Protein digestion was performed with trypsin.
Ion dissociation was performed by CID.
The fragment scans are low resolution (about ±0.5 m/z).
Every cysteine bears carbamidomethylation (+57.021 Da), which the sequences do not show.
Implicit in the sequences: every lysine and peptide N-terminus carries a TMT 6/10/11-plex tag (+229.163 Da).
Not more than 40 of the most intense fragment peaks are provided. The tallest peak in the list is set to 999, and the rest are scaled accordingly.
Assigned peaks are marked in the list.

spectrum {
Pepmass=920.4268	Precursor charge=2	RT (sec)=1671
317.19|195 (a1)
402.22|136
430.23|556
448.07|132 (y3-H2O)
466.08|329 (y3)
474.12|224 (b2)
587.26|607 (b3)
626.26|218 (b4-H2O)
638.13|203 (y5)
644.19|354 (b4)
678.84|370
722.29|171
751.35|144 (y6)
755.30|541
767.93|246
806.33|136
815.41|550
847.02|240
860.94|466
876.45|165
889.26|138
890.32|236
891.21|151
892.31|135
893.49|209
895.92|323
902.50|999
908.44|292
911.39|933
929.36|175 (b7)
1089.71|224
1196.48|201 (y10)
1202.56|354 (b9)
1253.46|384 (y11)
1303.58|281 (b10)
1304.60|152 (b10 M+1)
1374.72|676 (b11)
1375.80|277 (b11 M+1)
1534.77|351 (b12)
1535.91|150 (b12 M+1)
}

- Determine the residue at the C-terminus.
  Threonine, written T.

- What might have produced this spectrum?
    DELGPSTCLTACWT (confidence 0.99)

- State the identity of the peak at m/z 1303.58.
  Peak m/z 1303.58 -> b10: the first 10 residues (DELGPSTCLT), charge 1+.

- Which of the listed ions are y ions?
  y3, y5, y6, y10 and y11.

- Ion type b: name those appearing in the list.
  b2, b3, b4, b7, b9, b10, b11 and b12.

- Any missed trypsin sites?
  None.